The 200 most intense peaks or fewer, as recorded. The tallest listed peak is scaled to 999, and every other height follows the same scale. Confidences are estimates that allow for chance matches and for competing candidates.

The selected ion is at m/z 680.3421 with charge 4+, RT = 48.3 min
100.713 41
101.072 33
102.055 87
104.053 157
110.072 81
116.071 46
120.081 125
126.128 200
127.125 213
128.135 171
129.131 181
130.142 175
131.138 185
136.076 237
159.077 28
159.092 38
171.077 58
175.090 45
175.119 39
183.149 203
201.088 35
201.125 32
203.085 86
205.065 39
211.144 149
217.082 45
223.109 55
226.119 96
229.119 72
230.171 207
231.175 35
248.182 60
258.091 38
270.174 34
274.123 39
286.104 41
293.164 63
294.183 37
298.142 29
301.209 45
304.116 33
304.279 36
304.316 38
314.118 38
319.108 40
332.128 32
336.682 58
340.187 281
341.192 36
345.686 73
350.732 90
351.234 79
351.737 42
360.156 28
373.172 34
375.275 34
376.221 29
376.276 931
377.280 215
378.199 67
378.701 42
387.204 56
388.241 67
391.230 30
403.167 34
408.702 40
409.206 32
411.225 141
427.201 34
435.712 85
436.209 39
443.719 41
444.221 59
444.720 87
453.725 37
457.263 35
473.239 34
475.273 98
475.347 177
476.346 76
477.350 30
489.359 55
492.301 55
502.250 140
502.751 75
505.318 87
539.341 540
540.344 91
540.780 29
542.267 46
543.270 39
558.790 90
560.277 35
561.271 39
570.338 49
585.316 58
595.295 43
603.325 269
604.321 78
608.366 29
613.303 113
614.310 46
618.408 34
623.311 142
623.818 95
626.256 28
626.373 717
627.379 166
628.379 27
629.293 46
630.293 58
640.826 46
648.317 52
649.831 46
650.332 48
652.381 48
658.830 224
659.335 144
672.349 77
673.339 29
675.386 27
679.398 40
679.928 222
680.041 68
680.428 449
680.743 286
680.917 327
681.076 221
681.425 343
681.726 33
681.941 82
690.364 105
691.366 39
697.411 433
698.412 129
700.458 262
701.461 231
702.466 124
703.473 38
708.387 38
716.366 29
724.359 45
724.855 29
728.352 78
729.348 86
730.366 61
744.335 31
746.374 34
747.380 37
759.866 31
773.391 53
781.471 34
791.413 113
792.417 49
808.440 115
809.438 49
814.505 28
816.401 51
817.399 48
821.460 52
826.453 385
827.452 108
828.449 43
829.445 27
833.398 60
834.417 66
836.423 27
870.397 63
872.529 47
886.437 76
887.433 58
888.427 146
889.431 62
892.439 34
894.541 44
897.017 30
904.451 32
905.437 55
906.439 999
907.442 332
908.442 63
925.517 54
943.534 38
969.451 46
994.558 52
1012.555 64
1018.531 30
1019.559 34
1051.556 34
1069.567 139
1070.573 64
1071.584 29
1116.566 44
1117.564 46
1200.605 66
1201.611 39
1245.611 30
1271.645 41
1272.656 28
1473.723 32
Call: (tmt)-ASSQSTDPLEAMAMGSVEASYK(tmt)
How sure: secure, 99%
Next best: none
PTMs: a TMT 6/10/11-plex tag on the N-terminus and a TMT 6/10/11-plex tag on K22; Error: +3.6 ppm; Explained intensity: 56%; Bonds covered: 19 of 21; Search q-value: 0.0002; Observed mass: 2717.339 Da; Order not shown by the fragments: P8-L9, A11-M12
Fragment matches: 101.072: Imm-Q, 102.055: Imm-E, 104.053: Imm-M, 126.128: tag reporter, 127.125: tag reporter, 128.135: tag reporter, 129.131: tag reporter, 130.142: tag reporter, 131.138: tag reporter, 136.076: Imm-Y, 159.077: internal AS, 175.090: internal AM-CO, 183.149: internal PL-CO, 201.088: internal EA, 201.125: internal VE-CO, 203.085: internal AM, 211.144: internal PL, 217.082: internal TD, 229.119: internal VE, 230.171: cleaved tag, 231.175: cleaved tag iso1, 270.174: y2²⁺, 274.123: internal AMA, 286.104: internal STD-H2O, 301.209: b1, 304.116: internal STD, 314.118: internal EAM-H2O, 332.128: internal EAM, 340.187: internal PLE, 341.192: internal PLE iso1, 373.172: internal GSVE, 376.276: y1, 377.280: y1 iso1, 388.241: b2, 403.167: internal EAMA, 411.225: internal PLEA, 457.263: b3-H2O, 475.273: b3, 539.341: y2, 540.344: y2 iso1, 542.267: internal PLEAM, 585.316: b4-H2O, 603.325: b4, 608.366: y3-H2O, 613.303: internal PLEAMA, 614.310: internal PLEAMA iso1, 626.373: y3, 627.379: y3 iso1, 628.379: y3 iso2, 672.349: b5-H2O, 673.339: b5-NH3, 679.398: y4-H2O, 690.364: b5, 691.366: b5 iso1, 697.411: y4, 698.412: y4 iso1, 791.413: b6, 792.417: b6 iso1, 808.440: y5-H2O, 809.438: y5-H2O iso1, 826.453: y5, 827.452: y5 iso1, 828.449: y5 iso2, 829.445: y5 iso3, 888.427: b7-H2O, 889.431: b7-H2O iso1, 906.439: b7, 907.442: b7 iso1, 908.442: b7 iso2, 925.517: y6, 1012.555: y7, 1051.556: y8-H2O, 1069.567: y8, 1070.573: y8 iso1, 1071.584: y8 iso2, 1116.566: b9, 1117.564: b9 iso1, 1200.605: y9, 1201.611: y9 iso1, 1245.611: b10, 1271.645: y10, 1272.656: y10 iso1, 1473.723: y12

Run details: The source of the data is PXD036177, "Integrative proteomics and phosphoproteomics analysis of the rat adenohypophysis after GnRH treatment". The sample under study is from Rattus norvegicus. Conditions of this sample: material: adenohypophysis; multiplexed conditions: negative control and GnRH (gonadorelin) treated. The protease here was trypsin. MS2 spectra: HCD, acquired on Q Exactive HF.